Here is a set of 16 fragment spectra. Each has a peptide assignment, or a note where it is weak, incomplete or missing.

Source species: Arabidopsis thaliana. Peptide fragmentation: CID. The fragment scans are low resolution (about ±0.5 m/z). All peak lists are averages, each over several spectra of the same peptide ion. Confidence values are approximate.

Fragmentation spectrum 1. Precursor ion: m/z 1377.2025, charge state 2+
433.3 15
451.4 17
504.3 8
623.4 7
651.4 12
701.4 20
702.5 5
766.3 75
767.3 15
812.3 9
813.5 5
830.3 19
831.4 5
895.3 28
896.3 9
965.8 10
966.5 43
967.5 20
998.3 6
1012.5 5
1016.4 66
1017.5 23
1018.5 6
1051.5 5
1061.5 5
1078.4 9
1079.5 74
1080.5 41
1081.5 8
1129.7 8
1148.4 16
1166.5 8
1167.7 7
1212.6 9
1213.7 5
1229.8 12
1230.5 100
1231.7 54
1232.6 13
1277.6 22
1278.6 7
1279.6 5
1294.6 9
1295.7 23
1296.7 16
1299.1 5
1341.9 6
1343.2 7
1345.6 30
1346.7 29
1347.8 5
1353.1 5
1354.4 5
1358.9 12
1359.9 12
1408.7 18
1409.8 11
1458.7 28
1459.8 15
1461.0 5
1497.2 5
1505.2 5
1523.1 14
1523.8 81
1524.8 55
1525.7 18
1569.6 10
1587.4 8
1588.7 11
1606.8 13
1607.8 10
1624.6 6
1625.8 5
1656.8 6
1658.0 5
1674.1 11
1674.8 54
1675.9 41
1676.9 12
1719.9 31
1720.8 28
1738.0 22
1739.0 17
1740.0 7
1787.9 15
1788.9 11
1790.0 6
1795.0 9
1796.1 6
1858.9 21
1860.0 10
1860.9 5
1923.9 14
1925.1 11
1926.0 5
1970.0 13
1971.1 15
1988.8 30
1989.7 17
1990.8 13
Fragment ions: [(433.3, "b1"), (451.4, "y1"), (504.3, "b2"), (623.4, "a3"), (651.4, "b3"), (701.4, "y3"), (702.5, "y3+i"), (766.3, "b4"), (767.3, "b4+i"), (812.3, "y4-H2O"), (830.3, "y4"), (831.4, "y4+i"), (895.3, "b5"), (896.3, "b5+i"), (966.5, "b6"), (967.5, "b6+i"), (998.3, "y6-H2O"), (1016.4, "y6"), (1017.5, "y6+i"), (1051.5, "a7"), (1061.5, "b7-H2O"), (1079.5, "b7"), (1080.5, "b7+i"), (1129.7, "y7"), (1148.4, "b8-H2O"), (1166.5, "b8"), (1167.7, "b8+i"), (1212.6, "y8-H2O"), (1230.5, "y8"), (1231.7, "y8+i"), (1277.6, "b9-H2O"), (1295.7, "b9"), (1296.7, "b9+i"), (1345.6, "y9"), (1346.7, "y9+i"), (1408.7, "b10"), (1409.8, "b10+i"), (1458.7, "y10"), (1459.8, "y10+i"), (1523.8, "b11"), (1524.8, "b11+i"), (1606.8, "b12-H2O"), (1607.8, "b12-H2O+i"), (1624.6, "b12"), (1625.8, "b12+i"), (1656.8, "y12-H2O"), (1658.0, "y12-H2O+i"), (1674.8, "y12"), (1675.9, "y12+i"), (1719.9, "b13-H2O"), (1720.8, "b13-H2O+i"), (1738.0, "b13"), (1739.0, "b13+i"), (1787.9, "y13"), (1788.9, "y13+i"), (1795.0, "b14"), (1796.1, "b14+i"), (1858.9, "y14"), (1860.0, "y14+i"), (1923.9, "b15"), (1925.1, "b15+i"), (1970.0, "y15-H2O"), (1971.1, "y15-H2O+i")]
Proposed sequence: [+304.2054]-QAFDEAISELDTLGEESYK[+304.2054] 99%
PTMs: an iTRAQ 8-plex tag on the N-terminus and an iTRAQ 8-plex tag on K19 | Calculated mass: 2752.3904 Da

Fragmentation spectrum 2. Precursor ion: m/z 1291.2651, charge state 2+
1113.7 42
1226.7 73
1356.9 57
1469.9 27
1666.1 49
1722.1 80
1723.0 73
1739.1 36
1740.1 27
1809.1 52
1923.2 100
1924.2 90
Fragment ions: [(1113.7, "b8"), (1226.7, "b9"), (1722.1, "y16"), (1723.0, "y16+i"), (1739.1, "b14"), (1740.1, "b14+i"), (1809.1, "y17"), (1923.2, "y18"), (1924.2, "y18+i")]
Proposed sequence: [+304.2054]-QLINSGPVIASQLLLVDEVIR 90%
PTMs: an iTRAQ 8-plex tag on the N-terminus | Calculated mass: 2580.5157 Da

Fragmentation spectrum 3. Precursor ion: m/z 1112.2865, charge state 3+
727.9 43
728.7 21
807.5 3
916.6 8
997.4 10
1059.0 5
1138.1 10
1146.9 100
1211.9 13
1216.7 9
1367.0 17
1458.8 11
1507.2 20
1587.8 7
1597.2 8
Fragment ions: [(727.9, "b8(2+)"), (1138.1, "b16-NH3(2+) or b16-H2O(2+)"), (1146.9, "b16(2+)"), (1458.8, "y11")]
Proposed sequence: [+304.2054]-EAIEAFGK[+304.2054]PLVLNEGDGAFYGPK[+304.2054] 60%

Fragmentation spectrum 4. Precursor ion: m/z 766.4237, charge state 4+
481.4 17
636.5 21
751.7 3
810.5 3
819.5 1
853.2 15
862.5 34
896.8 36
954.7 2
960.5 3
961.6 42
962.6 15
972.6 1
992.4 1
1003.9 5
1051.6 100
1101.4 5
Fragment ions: [(481.4, "b6(2+)"), (636.5, "b9(2+) or y9-H2O(2+)"), (810.5, "y19(3+)"), (853.2, "y12(2+)"), (862.5, "b5"), (896.8, "y13(2+)"), (961.6, "b6"), (962.6, "b6+i"), (1051.6, "y16(2+)"), (1101.4, "y17(2+)")]
Proposed sequence: [+304.2054]-ETVVEVPNVSWNDIGGLENVK[+304.2054]R 60%

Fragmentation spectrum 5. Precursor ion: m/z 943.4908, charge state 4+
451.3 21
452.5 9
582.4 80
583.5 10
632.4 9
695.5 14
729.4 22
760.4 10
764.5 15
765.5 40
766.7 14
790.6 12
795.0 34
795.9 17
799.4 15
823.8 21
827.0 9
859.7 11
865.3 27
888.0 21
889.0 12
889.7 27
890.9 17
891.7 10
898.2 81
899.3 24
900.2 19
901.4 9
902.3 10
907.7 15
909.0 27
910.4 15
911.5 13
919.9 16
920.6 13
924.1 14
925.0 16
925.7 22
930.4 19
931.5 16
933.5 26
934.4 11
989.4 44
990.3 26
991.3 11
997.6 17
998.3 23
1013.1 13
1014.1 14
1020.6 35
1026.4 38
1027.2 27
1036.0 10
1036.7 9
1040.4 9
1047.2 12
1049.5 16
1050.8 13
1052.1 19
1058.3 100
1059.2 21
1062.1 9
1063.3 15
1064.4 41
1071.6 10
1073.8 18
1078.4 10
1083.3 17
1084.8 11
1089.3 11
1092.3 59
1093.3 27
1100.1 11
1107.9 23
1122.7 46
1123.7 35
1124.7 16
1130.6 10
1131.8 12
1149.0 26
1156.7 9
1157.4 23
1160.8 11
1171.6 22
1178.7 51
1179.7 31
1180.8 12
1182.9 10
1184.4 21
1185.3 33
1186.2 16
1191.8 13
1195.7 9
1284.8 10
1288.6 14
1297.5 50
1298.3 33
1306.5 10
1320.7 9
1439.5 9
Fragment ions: [(451.3, "y1"), (582.4, "y2"), (583.5, "y2+i"), (695.5, "y3"), (764.5, "y4-H2O or y10(2+)"), (898.2, "y13(2+)"), (933.5, "y14(2+)"), (989.4, "b15(2+)"), (998.3, "y15(2+)"), (1092.3, "y17(2+)"), (1122.7, "b18(2+)"), (1178.7, "b7"), (1179.7, "b7+i"), (1297.5, "y21(2+)")]
Proposed sequence: [+304.2054]-C[+57.0215]PEVLFQPSLIGMEAPGIHETTYNSIMK[+304.2054] 99%
PTMs: an iTRAQ 8-plex tag on the N-terminus, carbamidomethylation on C1 and an iTRAQ 8-plex tag on K28 | Calculated mass: 3769.9343 Da

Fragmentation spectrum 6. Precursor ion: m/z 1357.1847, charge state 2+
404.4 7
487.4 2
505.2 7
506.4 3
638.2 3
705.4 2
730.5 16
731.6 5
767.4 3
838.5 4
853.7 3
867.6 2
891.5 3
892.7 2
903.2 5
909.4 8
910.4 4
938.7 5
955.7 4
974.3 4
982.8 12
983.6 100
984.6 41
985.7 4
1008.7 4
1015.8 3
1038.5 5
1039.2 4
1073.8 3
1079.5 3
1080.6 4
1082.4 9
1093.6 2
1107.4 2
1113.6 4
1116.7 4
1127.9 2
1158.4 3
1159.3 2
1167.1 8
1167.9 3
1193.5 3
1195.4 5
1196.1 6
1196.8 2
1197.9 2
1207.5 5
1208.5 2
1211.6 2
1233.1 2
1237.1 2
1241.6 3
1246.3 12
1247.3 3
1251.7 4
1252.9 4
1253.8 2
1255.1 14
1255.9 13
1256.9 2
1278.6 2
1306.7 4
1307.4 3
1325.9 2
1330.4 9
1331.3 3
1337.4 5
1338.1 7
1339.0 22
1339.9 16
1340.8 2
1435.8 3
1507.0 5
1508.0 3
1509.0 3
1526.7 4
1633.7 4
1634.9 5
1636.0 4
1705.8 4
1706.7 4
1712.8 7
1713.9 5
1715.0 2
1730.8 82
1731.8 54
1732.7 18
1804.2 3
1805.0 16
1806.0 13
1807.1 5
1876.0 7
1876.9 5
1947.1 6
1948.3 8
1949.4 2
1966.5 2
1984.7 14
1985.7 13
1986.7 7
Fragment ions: [(404.4, "b1"), (487.4, "b2-H2O"), (505.2, "b2"), (506.4, "b2+i"), (638.2, "y6"), (730.5, "b4"), (731.6, "b4+i"), (767.4, "y7"), (838.5, "y8"), (867.6, "b6-NH3"), (909.4, "y9"), (910.4, "y9+i"), (983.6, "b7"), (984.6, "b7+i"), (1079.5, "y11"), (1080.6, "b8"), (1207.5, "y13"), (1208.5, "y13+i"), (1278.6, "y14"), (1306.7, "b10"), (1435.8, "b11"), (1633.7, "y17"), (1634.9, "b14"), (1636.0, "b14+i"), (1705.8, "b15"), (1706.7, "b15+i"), (1712.8, "y18-H2O"), (1713.9, "y18-H2O+i"), (1730.8, "y18"), (1731.8, "y18+i"), (1805.0, "b16"), (1806.0, "b16+i"), (1876.0, "b17"), (1876.9, "b17+i"), (1947.1, "b18"), (1948.3, "b18+i")]
Proposed sequence: [+304.2054]-VTPQPGVPPEEAGAAVAAESSTGTW 99%
PTMs: an iTRAQ 8-plex tag on the N-terminus | Calculated mass: 2712.3549 Da

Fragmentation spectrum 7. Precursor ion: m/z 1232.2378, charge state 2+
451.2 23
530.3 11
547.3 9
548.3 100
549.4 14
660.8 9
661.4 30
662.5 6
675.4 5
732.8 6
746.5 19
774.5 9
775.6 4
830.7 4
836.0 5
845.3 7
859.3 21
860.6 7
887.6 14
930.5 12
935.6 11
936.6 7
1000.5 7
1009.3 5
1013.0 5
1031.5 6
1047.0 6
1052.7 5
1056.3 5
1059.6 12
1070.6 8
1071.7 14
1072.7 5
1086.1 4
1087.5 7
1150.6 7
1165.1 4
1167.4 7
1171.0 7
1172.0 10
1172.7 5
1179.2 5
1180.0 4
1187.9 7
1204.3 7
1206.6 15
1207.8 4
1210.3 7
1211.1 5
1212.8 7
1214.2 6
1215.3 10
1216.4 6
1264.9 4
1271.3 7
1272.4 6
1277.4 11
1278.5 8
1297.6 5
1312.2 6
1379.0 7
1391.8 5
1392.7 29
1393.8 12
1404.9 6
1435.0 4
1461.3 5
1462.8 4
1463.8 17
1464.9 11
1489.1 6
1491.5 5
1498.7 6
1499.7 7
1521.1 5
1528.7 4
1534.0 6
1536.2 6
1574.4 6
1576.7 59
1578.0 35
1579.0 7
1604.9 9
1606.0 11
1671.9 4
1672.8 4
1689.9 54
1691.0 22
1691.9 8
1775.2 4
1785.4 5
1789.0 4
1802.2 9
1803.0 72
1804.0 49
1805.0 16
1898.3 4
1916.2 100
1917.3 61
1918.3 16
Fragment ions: [(451.2, "y1"), (530.3, "y2-H2O"), (548.3, "y2"), (549.4, "y2+i"), (661.4, "y3"), (662.5, "y3+i"), (675.4, "b3"), (746.5, "b4"), (774.5, "y4"), (775.6, "y4+i"), (859.3, "b5"), (887.6, "y5"), (930.5, "b6"), (1000.5, "y6"), (1031.5, "a7"), (1059.6, "b7"), (1071.7, "y7"), (1072.7, "y7+i"), (1206.6, "b8"), (1392.7, "b10"), (1393.8, "b10+i"), (1404.9, "y10"), (1463.8, "b11"), (1464.9, "b11+i"), (1534.0, "y11"), (1576.7, "b12"), (1604.9, "y12"), (1606.0, "y12+i"), (1671.9, "b13-H2O"), (1689.9, "b13"), (1691.0, "b13+i"), (1789.0, "y14"), (1803.0, "b14"), (1804.0, "b14+i"), (1916.2, "b15"), (1917.3, "b15+i")]
Proposed sequence: [+304.2054]-EQLAIAEFADALLIIPK[+304.2054] 99%
PTMs: an iTRAQ 8-plex tag on the N-terminus and an iTRAQ 8-plex tag on K17 | Calculated mass: 2462.4610 Da

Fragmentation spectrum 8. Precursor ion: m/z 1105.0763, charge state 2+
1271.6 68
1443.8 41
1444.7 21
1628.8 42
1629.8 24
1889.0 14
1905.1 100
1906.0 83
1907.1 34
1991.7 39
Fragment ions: [(1271.6, "y8"), (1443.8, "y10"), (1444.7, "y10+i"), (1628.8, "y12"), (1629.8, "y12+i")]
Proposed sequence: [+304.2054]-YLNATAGTC[+57.0215]EEMIK[+304.2054] 60%

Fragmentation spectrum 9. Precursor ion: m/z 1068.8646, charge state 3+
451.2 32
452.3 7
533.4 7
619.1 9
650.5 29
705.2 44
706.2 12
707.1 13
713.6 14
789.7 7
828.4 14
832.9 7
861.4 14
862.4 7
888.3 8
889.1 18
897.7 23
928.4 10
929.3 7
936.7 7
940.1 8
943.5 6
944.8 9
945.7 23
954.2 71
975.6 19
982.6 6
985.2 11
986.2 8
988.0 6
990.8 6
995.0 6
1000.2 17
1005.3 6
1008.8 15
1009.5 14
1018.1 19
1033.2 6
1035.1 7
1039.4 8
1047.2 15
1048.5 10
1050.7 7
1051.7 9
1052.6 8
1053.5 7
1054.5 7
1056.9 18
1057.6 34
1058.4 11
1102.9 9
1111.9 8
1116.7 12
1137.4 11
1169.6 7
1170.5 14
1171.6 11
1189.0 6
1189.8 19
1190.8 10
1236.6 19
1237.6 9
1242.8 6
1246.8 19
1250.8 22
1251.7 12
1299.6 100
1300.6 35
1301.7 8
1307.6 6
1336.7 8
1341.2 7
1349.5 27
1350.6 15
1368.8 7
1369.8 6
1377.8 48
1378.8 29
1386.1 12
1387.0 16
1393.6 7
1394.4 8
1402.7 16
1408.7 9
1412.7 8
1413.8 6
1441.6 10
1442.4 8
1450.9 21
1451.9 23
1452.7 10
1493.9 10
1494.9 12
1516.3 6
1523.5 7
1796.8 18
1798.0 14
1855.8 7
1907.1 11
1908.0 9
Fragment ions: [(451.2, "y1"), (452.3, "y1+i"), (533.4, "b2"), (705.2, "b4"), (706.2, "b4+i"), (713.6, "y3"), (828.4, "y4"), (861.4, "b6"), (862.4, "b6+i"), (928.4, "y15(2+)"), (943.5, "y5"), (985.2, "y16(2+)"), (1000.2, "y6"), (1018.1, "b17(2+)"), (1039.4, "y7-H2O"), (1057.6, "y7"), (1058.4, "y7+i"), (1102.9, "b19(2+)"), (1137.4, "b8"), (1170.5, "y8"), (1171.6, "y8+i"), (1189.0, "b21(2+)"), (1236.6, "b9"), (1237.6, "b9+i"), (1246.8, "b22(2+)"), (1250.8, "y21(2+)"), (1307.6, "y9"), (1336.7, "y23(2+)"), (1349.5, "b10"), (1350.6, "b10+i"), (1368.8, "b24-H2O(2+)"), (1377.8, "b24(2+)"), (1386.1, "y24(2+)"), (1408.7, "y10"), (1523.5, "y11"), (1796.8, "b15"), (1798.0, "b15+i"), (1855.8, "y15")]
Proposed sequence: [+304.2054]-EVGDGVFEVLSTSGDTHLGGDDFDK[+304.2054] 99%
PTMs: an iTRAQ 8-plex tag on the N-terminus and an iTRAQ 8-plex tag on K25 | Calculated mass: 3203.5720 Da

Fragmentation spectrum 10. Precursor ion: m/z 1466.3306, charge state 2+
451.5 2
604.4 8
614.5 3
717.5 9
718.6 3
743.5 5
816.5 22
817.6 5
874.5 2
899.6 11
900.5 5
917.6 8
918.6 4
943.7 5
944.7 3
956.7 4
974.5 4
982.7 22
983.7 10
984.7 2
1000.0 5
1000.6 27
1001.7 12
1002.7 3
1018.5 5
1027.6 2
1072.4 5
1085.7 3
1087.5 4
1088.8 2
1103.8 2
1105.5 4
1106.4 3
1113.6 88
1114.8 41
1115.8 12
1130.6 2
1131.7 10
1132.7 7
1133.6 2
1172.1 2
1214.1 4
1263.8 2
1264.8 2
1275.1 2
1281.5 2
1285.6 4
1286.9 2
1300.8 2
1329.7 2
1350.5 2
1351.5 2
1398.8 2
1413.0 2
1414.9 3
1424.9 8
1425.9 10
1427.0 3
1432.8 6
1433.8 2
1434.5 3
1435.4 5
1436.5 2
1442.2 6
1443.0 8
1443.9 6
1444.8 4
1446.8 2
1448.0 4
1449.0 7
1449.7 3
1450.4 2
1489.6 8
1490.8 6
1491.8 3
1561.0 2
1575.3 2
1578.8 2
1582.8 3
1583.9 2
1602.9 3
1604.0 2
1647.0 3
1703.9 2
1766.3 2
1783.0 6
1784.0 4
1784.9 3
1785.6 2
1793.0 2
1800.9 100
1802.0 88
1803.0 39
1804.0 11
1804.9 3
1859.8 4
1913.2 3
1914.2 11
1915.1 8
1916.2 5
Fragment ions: [(451.5, "y1"), (604.4, "b3"), (614.5, "y2"), (717.5, "b4"), (718.6, "b4+i"), (743.5, "y3"), (816.5, "b5"), (817.6, "b5+i"), (899.6, "b6-H2O"), (900.5, "b6-H2O+i"), (917.6, "b6"), (918.6, "b6+i"), (943.7, "y5"), (944.7, "y5+i"), (1000.6, "b7-H2O"), (1001.7, "b7-H2O+i"), (1018.5, "b7"), (1072.4, "y6"), (1113.6, "b8-H2O"), (1114.8, "b8-H2O+i"), (1131.7, "b8"), (1132.7, "b8+i"), (1285.6, "y8"), (1329.7, "b10"), (1424.9, "b11-H2O"), (1425.9, "b11-NH3"), (1427.0, "b11-NH3+i"), (1432.8, "y9"), (1433.8, "y9+i"), (1443.0, "b11"), (1443.9, "b11+i"), (1489.6, "y10"), (1490.8, "y10+i"), (1602.9, "y11"), (1604.0, "y11+i"), (1647.0, "b13"), (1703.9, "y12"), (1783.0, "y13-H2O"), (1800.9, "y13"), (1802.0, "y13+i"), (1914.2, "y14"), (1915.1, "y14+i")]
Proposed sequence: [+304.2054]-LGEIVTTIPTIGFNVETVEYK[+304.2054] 99%
PTMs: an iTRAQ 8-plex tag on the N-terminus and an iTRAQ 8-plex tag on K21 | Calculated mass: 2930.6466 Da

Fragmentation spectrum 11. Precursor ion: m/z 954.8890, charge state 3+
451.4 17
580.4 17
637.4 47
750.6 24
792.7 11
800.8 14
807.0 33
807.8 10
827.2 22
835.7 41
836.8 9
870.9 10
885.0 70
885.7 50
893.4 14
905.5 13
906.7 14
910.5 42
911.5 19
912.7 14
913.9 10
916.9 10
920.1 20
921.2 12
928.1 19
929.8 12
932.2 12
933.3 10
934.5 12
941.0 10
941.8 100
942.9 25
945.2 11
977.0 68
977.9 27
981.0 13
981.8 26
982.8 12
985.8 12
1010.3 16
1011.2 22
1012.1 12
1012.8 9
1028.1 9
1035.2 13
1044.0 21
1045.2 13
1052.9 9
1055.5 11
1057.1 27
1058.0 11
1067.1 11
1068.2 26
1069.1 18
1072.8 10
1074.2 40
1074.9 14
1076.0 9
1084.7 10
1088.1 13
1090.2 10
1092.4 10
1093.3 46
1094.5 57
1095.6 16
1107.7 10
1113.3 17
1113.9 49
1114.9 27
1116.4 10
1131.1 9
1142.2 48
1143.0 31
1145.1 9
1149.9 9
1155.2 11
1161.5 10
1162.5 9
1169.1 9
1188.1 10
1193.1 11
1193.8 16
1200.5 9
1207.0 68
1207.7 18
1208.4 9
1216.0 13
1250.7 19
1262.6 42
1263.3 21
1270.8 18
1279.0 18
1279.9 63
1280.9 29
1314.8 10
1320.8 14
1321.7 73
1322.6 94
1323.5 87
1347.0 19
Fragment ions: [(451.4, "y1"), (580.4, "y2"), (637.4, "y3"), (750.6, "y4 or b9(2+)"), (807.0, "b10(2+)"), (835.7, "b11(2+)"), (885.0, "b12(2+)"), (910.5, "y5"), (911.5, "y5+i"), (941.8, "b13(2+)"), (977.0, "b14(2+)"), (1028.1, "y17(2+)"), (1057.1, "b15(2+)"), (1094.5, "y7"), (1095.6, "y7+i"), (1113.9, "b16(2+)"), (1142.2, "b17(2+)"), (1193.8, "y8"), (1207.0, "b18(2+)"), (1250.7, "y9")]
Proposed sequence: [+304.2054]-K[+304.2054]AAYALSEGLGVIAC[+57.0215]IGEK[+304.2054] 99%
PTMs: an iTRAQ 8-plex tag on the N-terminus, an iTRAQ 8-plex tag on K1, carbamidomethylation on C15 and an iTRAQ 8-plex tag on K19 | Calculated mass: 2861.6453 Da

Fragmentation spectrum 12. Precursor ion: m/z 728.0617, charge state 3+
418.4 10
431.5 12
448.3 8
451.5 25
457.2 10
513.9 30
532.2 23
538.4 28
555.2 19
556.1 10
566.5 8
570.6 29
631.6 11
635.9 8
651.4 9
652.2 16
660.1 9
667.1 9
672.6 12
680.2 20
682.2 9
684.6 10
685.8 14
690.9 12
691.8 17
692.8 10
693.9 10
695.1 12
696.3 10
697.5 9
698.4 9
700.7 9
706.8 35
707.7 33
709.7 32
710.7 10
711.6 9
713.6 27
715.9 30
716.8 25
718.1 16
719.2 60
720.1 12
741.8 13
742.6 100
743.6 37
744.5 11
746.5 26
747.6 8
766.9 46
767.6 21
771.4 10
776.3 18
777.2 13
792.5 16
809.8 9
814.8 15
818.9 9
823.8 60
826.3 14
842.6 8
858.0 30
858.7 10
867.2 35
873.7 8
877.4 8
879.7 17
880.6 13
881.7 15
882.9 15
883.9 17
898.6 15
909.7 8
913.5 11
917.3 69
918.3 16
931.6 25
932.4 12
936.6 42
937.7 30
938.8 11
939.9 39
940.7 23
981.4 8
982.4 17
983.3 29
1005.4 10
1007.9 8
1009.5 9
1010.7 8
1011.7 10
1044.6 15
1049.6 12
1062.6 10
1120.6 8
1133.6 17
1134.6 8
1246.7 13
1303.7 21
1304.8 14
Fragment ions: [(418.4, "b1"), (719.2, "y16(2+)"), (742.6, "y8"), (743.6, "y8+i"), (746.5, "b4"), (747.6, "b4+i"), (826.3, "b14(2+) or y18(2+)"), (842.6, "b6-H2O"), (879.7, "y9"), (913.5, "b7-H2O"), (931.6, "b7"), (932.4, "b7+i"), (936.6, "y10"), (937.7, "y10+i"), (1044.6, "b8-H2O"), (1049.6, "y11"), (1062.6, "b8"), (1120.6, "y12"), (1133.6, "b9"), (1134.6, "b9+i"), (1246.7, "b10"), (1303.7, "b11"), (1304.8, "b11+i")]
Proposed sequence: [+304.2054]-INVN[+0.9840]GGAMAIGHPLGATGAR 95%
PTMs: an iTRAQ 8-plex tag on the N-terminus and deamidation on N4 | Calculated mass: 2181.1631 Da

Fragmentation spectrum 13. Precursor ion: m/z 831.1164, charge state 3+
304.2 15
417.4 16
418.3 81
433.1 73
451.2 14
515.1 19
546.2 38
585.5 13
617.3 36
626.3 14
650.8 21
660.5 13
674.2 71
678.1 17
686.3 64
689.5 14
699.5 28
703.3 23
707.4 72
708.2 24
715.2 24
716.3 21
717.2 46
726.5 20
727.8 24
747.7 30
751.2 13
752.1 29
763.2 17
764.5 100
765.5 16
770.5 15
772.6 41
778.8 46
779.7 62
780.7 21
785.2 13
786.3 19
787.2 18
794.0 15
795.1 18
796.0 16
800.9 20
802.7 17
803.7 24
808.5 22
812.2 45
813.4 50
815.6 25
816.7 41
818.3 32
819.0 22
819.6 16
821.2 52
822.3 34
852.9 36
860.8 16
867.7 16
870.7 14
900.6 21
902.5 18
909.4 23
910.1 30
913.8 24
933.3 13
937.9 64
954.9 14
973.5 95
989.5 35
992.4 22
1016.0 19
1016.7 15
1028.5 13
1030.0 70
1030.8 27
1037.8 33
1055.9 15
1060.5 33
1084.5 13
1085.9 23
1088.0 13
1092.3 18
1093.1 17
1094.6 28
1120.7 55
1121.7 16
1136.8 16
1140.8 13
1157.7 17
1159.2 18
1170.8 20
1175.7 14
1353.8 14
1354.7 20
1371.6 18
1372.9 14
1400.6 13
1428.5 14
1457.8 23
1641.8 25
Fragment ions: [(304.2, "y2"), (418.3, "b1"), (433.1, "y3"), (546.2, "y4"), (617.3, "y5"), (674.2, "y6"), (686.3, "y13(2+)"), (707.4, "b11-H2O(2+)"), (752.1, "b12(2+)"), (772.6, "b5"), (852.9, "b14(2+)"), (860.8, "y16(2+)"), (900.6, "b15-H2O(2+)"), (902.5, "y8"), (910.1, "y17(2+)"), (937.9, "b16(2+)"), (973.5, "b17(2+)"), (989.5, "y9"), (1030.0, "b18(2+)"), (1037.8, "y20(2+)"), (1060.5, "y10"), (1094.6, "b19(2+)"), (1120.7, "b8"), (1121.7, "b8+i"), (1159.2, "b20(2+)"), (1354.7, "y13-NH3")]
Proposed sequence: [+304.2054]-IPSAVGYQPTLASDLGALQ[+0.9840]ER 99%
PTMs: an iTRAQ 8-plex tag on the N-terminus and deamidation on Q19 | Calculated mass: 2490.3273 Da

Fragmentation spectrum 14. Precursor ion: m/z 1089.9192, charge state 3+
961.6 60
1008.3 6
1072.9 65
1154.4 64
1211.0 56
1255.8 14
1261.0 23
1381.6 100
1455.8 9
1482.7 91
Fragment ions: [(961.6, "y5"), (1072.9, "b17(2+)"), (1154.4, "b18(2+)"), (1211.0, "y18(2+)"), (1255.8, "y7"), (1381.6, "y21(2+)"), (1455.8, "y9")]
Proposed sequence: [+304.2054]-SDLEVPIAIRPTSETVMYPYYSK[+304.2054] 90%
PTMs: an iTRAQ 8-plex tag on the N-terminus and an iTRAQ 8-plex tag on K23 | Calculated mass: 3266.7358 Da

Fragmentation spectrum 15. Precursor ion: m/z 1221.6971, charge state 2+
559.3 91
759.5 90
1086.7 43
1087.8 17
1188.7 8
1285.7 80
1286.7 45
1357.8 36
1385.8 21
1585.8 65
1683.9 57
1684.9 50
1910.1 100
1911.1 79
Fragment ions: [(559.3, "y5"), (759.5, "b4"), (1086.7, "b7"), (1087.8, "b7+i"), (1285.7, "y13"), (1286.7, "y13+i"), (1683.9, "y17"), (1684.9, "y17+i"), (1910.1, "y19"), (1911.1, "y19+i")]
Proposed sequence: [+304.2054]-LDILVNNAGIGGIITDAEALR 90%
PTMs: an iTRAQ 8-plex tag on the N-terminus | Calculated mass: 2441.3796 Da

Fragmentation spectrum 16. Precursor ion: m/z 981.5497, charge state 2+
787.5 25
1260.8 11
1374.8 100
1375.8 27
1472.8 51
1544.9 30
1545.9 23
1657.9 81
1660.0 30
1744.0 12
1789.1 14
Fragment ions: [(787.5, "y7"), (1472.8, "y16")]
Proposed sequence: [+304.2054]-NAVGGGTGSGLGSLLLER 60%